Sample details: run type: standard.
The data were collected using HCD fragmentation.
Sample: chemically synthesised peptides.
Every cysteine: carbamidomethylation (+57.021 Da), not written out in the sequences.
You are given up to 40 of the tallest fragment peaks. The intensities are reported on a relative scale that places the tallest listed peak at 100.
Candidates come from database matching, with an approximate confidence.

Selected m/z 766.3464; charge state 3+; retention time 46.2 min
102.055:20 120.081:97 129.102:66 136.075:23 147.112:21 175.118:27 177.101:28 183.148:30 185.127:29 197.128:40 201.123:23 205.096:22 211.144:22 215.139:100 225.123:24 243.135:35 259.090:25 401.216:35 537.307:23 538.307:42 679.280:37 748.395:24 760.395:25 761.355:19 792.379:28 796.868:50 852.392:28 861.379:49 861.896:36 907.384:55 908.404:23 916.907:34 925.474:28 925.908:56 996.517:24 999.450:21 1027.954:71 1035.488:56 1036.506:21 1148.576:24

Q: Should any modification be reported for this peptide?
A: No, none to report.

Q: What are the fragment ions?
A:
175.118 y1 +R
679.280 y6
792.379 y7 +I
907.384 y8 +D
1035.488 y9 +K
1148.576 y10 +I
761.355 y13^2 +EED
796.868 y14^2 +A
861.379 y15^2 +E
925.908 y16^2 +E
999.450 y17^2 +F
1027.954 y18^2 +G
243.135 b2 +EL
852.392 y15-H2O^2
225.123 b2-H2O
916.907 b16-NH3^2
102.055 a1
215.139 a2
177.101 int. GF-CO
205.096 int. GF
120.081 immonium F

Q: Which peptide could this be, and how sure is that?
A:
  ELGFEEAEEDIKDICAGTDR - very strong, 99%

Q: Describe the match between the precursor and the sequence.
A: Taking 766.3461 as the calculated m/z, the error equals +0.4 ppm.

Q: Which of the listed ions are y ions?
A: y1, y6, y7, y8, y9, y10, y13, y14, y15, y16, y17 and y18.

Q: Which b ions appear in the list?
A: b2.

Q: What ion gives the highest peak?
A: The peak at m/z 215.139 belongs to a2, i.e. the first 2 residues (EL), charge 1+, minus CO.